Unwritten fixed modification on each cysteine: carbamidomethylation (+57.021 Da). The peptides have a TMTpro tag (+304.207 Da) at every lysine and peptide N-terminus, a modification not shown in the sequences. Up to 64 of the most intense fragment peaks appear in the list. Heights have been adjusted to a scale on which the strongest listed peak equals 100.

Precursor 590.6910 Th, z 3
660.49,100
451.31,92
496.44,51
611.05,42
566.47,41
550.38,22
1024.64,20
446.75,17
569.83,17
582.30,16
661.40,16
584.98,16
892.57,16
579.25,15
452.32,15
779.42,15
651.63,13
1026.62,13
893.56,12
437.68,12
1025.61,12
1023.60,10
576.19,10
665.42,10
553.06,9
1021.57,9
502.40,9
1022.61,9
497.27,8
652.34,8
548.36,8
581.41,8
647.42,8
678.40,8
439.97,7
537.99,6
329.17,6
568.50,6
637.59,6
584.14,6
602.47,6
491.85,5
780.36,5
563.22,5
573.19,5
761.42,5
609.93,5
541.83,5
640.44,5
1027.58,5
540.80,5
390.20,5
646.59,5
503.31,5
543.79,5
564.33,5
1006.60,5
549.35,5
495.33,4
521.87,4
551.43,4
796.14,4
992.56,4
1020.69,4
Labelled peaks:
* 439.97 = y5++
* 446.75 = b5++
* 451.31 = y1
* 452.32 = y1 isotope
* 496.44 = y6++ or b6++
* 550.38 = y2
* 551.43 = y2 isotope
* 581.41 = b2
* 584.98 = prec-H2O+++
* 611.05 = b8++
* 647.42 = y3-H2O
* 660.49 = b9++
* 665.42 = y3
* 678.40 = b3
* 779.42 = y4 or b4
* 892.57 = b5
Proposed peptide: YLPTIVNDVK (55%); YLPSIINDVK (40%)

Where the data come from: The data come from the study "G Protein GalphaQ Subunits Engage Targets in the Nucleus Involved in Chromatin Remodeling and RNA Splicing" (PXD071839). The sample derives from Homo sapiens. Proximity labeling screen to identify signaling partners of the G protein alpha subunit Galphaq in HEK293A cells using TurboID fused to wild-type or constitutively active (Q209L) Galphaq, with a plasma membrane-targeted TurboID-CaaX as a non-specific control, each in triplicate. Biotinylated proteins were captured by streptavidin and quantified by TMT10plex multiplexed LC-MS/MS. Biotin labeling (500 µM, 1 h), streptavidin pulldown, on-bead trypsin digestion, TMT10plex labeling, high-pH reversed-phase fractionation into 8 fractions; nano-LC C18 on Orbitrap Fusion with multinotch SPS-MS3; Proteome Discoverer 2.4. Sample conditions: strain: HEK293A; material: cells; extract: streptavidin pulldown of biotinylated proteins; multiplexed conditions: Galphaq(Q209L)-TurboID, Galphaq(wild type)-TurboID, TurboID-CaaX control. Enzymatic digestion was performed using trypsin. These are CID spectra acquired on Orbitrap Fusion. Fragment m/z values are accurate only to about 0.5.